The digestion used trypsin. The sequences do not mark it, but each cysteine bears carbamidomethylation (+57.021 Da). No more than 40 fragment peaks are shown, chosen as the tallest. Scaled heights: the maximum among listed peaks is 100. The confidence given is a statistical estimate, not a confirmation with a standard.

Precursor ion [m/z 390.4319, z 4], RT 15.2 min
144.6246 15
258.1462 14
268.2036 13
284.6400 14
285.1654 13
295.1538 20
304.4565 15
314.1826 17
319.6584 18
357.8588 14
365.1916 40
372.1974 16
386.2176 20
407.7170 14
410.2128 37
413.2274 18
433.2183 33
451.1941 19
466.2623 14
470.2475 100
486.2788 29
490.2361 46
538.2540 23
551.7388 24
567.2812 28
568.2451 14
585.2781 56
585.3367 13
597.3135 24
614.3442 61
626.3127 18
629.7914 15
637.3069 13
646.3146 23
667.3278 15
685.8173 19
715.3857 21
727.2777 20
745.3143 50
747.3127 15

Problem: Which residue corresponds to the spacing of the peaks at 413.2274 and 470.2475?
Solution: Gap: 57.0201 | Match: glycine (G) | Residue mass: 57.0215

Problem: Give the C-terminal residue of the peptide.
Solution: Arginine (R).

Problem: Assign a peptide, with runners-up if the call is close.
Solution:
  ATQRPPYCDGTHR (99%)

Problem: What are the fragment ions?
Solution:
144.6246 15 ?
258.1462 14 ?
268.2036 13 ?
284.6400 14 ?
285.1654 13 ?
295.1538 20 y(2)-17
304.4565 15 ?
314.1826 17 ?
319.6584 18 ?
357.8588 14 ?
365.1916 40 ?
372.1974 16 ?
386.2176 20 int TQR
407.7170 14 b(7)^2+
410.2128 37 ?
413.2274 18 y(3)
433.2183 33 ?
451.1941 19 ?
466.2623 14 ?
470.2475 100 y(4)
486.2788 29 ?
490.2361 46 ?
538.2540 23 ?
551.7388 24 y(9)^2+
567.2812 28 ?
568.2451 14 y(5)-17
585.2781 56 y(5)
585.3367 13 ?
597.3135 24 ?
614.3442 61 ?
626.3127 18 ?
629.7914 15 y(10)^2+
637.3069 13 ?
646.3146 23 ?
667.3278 15 ?
685.8173 19 ?
715.3857 21 ?
727.2777 20 ?
745.3143 50 y(6)
747.3127 15 ?

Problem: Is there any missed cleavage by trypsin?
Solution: No.

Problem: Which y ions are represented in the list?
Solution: y3, y4, y5, y6, y9 and y10.

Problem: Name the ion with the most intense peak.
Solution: m/z 470.2475 is identified as y(4), representing the last 4 residues (GTHR), charge 1+.

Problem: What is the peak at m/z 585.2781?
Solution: The peak at m/z 585.2781 comes from y(5), that is, the last 5 residues (DGTHR), charge 1+.